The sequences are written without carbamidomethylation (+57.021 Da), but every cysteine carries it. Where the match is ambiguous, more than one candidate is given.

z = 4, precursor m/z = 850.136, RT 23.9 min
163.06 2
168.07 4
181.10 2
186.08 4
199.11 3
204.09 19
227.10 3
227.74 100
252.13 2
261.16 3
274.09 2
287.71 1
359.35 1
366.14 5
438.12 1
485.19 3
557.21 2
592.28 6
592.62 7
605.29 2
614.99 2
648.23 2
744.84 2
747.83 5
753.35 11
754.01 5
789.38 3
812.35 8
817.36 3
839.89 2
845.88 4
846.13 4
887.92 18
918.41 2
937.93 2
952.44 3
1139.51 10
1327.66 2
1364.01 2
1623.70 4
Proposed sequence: LLQHPSTCSDPEEEPTAPPAGQHTPDTQDGGK - 90%
Modifications: only the fixed ones
Intensity explained: 36%
Neutral mass: 3396.515 Da
Order not fixed by the main ion series: L1-D10, P11-E13, P15-A17, P18-H23, P25-D26, T27-D29, G30-K32
Ion assignments: 261.16 is y3, 605.29 is y6, 817.36 is y8, 918.41 is y9, 753.35 is y15++, 887.92 is y18++, 592.28 is y18+++, 952.44 is y19++, 1139.51 is b10, 747.83 is b13++, 1623.70 is b14, 812.35 is b14++, 744.84 is y15-NH3++, 845.88 is precursor-NH3++++, 485.19 is PEEE internal, 648.23 is PSTCSD internal, 592.62 is y18+++ 13C, 846.13 is precursor-NH3++++ 13C

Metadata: The digest was prepared with trypsin. Fragmentation type: HCD.